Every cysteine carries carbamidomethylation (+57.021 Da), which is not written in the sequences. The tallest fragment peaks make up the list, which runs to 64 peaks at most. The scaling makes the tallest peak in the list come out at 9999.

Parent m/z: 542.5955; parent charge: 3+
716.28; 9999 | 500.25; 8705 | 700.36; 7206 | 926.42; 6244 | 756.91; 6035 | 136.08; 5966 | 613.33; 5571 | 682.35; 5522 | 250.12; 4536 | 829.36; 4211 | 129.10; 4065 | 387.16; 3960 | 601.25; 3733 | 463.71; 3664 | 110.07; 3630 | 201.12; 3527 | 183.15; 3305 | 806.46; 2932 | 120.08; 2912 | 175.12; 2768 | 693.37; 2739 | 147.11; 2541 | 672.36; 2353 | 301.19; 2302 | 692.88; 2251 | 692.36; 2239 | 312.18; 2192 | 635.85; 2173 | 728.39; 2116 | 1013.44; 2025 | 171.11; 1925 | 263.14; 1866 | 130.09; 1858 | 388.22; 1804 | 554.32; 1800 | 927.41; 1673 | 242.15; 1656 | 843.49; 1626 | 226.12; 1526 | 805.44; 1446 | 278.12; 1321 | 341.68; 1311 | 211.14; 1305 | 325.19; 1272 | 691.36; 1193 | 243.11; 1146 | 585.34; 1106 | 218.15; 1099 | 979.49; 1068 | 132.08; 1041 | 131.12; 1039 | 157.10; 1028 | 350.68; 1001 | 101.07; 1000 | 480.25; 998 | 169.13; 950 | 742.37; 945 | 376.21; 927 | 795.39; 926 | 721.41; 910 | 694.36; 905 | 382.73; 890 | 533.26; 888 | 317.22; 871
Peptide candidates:
- RDDILSPIDCEHR: very high, 99%
Modifications: only the fixed ones
Formula: C66H108N22O24S
Share of listed intensity explained: 51%
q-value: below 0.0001
Measured neutral mass: 1624.765 Da
Peak annotations:
- Imm-H, 110.07
- y1, 175.12
- int PI-CO, 183.15
- int LS, 201.12
- int PI, 211.14
- y2, 312.18
- b6-H2O^2, 341.68
- b6^2, 350.68
- b3, 387.16
- y7^2, 463.71
- b4, 500.25
- a5, 585.34
- y4, 601.25
- b5, 613.33
- a6, 672.36
- b6-H2O, 682.35
- b6, 700.36
- y5, 716.28
- y6, 829.36
- y7, 926.42
- y8, 1013.44

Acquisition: Proteolytic enzyme: trypsin. The experiment used HCD for fragmentation.